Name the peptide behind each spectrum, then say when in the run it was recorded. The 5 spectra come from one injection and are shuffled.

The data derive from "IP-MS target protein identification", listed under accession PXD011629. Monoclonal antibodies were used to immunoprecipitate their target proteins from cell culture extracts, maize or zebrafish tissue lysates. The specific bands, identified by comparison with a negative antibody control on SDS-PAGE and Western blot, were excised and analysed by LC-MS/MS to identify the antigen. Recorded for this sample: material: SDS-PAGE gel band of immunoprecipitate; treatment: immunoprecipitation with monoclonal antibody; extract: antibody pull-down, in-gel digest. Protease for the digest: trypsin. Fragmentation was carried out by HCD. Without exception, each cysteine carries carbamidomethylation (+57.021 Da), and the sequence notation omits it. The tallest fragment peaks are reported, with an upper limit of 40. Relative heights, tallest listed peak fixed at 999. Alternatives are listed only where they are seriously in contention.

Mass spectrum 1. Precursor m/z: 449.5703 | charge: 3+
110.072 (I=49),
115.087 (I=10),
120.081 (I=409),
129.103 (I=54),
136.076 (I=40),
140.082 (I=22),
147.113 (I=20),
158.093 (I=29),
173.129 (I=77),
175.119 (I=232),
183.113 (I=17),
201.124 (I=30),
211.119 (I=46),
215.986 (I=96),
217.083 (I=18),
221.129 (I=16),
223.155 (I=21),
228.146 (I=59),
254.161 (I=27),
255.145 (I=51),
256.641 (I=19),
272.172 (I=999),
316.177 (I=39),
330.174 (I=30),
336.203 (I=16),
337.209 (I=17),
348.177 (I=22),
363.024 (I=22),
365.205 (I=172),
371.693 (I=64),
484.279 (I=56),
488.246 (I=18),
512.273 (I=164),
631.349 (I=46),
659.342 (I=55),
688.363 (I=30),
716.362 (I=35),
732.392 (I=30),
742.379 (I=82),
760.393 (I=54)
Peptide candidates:
1. ARHFFTVTDPR | 0.99
Identified fragments: 175.119 y1 | 272.172 y2 | 488.246 y4 | 688.363 y6 | 228.146 b2 | 365.205 b3 | 512.273 b4 | 256.641 b4^2 | 659.342 b5 | 330.174 b5^2 | 760.393 b6 | 158.093 y1-17 | 254.161 y2-18 | 255.145 y2-17 | 211.119 b2-17 | 348.177 b3-17 | 742.379 b6-18 | 371.693 b6-18^2 | 337.209 a3 | 484.279 a4 | 631.349 a5 | 732.392 a6 | 173.129 internal TV-28 | 183.113 internal TV-18 | 201.124 internal TV | 217.083 internal TD | 110.072 imm. H | 120.081 imm. F
RT (min): 35.0

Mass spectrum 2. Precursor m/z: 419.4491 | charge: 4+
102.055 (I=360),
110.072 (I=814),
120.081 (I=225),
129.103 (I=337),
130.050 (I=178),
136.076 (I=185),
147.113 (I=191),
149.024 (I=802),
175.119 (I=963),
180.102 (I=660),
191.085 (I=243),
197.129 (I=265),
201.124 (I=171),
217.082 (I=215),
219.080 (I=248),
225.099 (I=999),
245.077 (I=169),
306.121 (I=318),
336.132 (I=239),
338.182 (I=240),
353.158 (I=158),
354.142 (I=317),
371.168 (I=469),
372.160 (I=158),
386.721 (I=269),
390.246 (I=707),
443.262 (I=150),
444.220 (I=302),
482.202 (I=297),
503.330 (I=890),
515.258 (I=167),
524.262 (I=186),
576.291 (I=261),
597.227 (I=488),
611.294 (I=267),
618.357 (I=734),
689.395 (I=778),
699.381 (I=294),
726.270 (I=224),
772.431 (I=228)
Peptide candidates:
1. HSEQDELM(ox)ADISKR | 0.99
Identified fragments: 175.119 y1 | 390.246 y3 | 503.330 y4 | 618.357 y5 | 689.395 y6 | 225.099 b2 | 354.142 b3 | 482.202 b4 | 597.227 b5 | 726.270 b6 | 772.431 y7-64 | 336.132 b3-18 | 191.085 internal M(ox)A-28 | 201.124 internal IS | 217.082 internal SE | 219.080 internal M(ox)A | 245.077 internal DE | 102.055 imm. E | 110.072 imm. H
RT (min): 32.2

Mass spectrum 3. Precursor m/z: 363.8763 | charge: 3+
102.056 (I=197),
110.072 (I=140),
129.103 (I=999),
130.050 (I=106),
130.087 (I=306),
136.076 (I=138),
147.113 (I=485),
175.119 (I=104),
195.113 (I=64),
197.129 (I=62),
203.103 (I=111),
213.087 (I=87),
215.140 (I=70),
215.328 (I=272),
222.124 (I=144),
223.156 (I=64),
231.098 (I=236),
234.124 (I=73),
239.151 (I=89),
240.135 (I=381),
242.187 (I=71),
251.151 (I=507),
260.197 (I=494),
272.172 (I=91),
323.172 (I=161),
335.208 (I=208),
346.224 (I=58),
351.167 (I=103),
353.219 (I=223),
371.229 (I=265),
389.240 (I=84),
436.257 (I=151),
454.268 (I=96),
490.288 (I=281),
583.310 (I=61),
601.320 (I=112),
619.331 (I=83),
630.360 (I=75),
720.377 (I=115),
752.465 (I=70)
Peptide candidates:
1. QKLTETELK | 0.99
Identified fragments: 147.113 y1 | 260.197 y2 | 389.240 y3 | 490.288 y4 | 619.331 y5 | 720.377 y6 | 129.103 y1-18 | 130.087 y1-17 | 242.187 y2-18 | 371.229 y3-18 | 601.320 y5-18 | 239.151 b2-18 | 240.135 b2-17 | 353.219 b3-17 | 454.268 b4-17 | 583.310 b5-17 | 197.129 internal LT-18 | 203.103 internal TE-28 | 213.087 internal TE-18 | 215.140 internal LT | 231.098 internal TE | 102.056 imm. E
RT (min): 28.0

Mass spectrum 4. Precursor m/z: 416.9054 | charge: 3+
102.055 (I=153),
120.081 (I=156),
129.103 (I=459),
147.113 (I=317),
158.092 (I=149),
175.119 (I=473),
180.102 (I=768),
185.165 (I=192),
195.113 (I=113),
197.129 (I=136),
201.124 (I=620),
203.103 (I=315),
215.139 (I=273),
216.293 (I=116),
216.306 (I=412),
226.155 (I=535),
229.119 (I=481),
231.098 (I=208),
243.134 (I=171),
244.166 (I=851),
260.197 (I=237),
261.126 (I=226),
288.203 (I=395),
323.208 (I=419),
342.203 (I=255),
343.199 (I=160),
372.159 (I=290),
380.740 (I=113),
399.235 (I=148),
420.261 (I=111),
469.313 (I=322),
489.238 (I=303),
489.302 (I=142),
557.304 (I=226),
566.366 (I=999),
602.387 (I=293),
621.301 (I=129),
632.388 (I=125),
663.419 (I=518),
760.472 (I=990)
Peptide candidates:
1. VEIM(ox)PPPPKPK | 0.99
Identified fragments: 147.113 y1 | 244.166 y2 | 469.313 y4 | 566.366 y5 | 663.419 y6 | 760.472 y7 | 380.740 y7^2 | 229.119 b2 | 342.203 b3 | 489.238 b4 | 129.103 y1-18 | 226.155 y2-18 | 201.124 a2 | 195.113 internal PP | 215.139 internal EI-28 | 243.134 internal EI | 261.126 internal IM(ox) | 323.208 internal PPK | 420.261 internal PPPK | 102.055 imm. E
RT (min): 31.4

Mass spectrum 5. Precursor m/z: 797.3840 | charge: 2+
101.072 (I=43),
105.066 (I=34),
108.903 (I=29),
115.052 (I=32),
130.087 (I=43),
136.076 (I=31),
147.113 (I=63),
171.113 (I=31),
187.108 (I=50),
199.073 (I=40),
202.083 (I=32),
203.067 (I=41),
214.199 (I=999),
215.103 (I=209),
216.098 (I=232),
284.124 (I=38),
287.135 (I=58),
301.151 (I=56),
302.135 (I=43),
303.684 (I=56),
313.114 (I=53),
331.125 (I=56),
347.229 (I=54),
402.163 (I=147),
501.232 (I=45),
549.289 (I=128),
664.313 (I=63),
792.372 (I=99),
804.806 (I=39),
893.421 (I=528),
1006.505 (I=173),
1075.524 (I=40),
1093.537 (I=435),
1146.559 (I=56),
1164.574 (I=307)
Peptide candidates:
1. VDSQASITQDSDSIK | 0.99
Identified fragments: 147.113 y1 | 347.229 y3 | 549.289 y5 | 664.313 y6 | 792.372 y7 | 893.421 y8 | 1006.505 y9 | 1093.537 y10 | 1164.574 y11 | 215.103 b2 | 302.135 b3 | 501.232 b5 | 130.087 y1-17 | 1075.524 y10-18 | 1146.559 y11-18 | 284.124 b3-18 | 187.108 a2 | 203.067 internal DS | 216.098 internal SQ | 287.135 internal SQA | 313.114 internal DSQ-18 | 331.125 internal DSQ | 402.163 internal DSQA | 101.072 imm. Q
RT (min): 32.0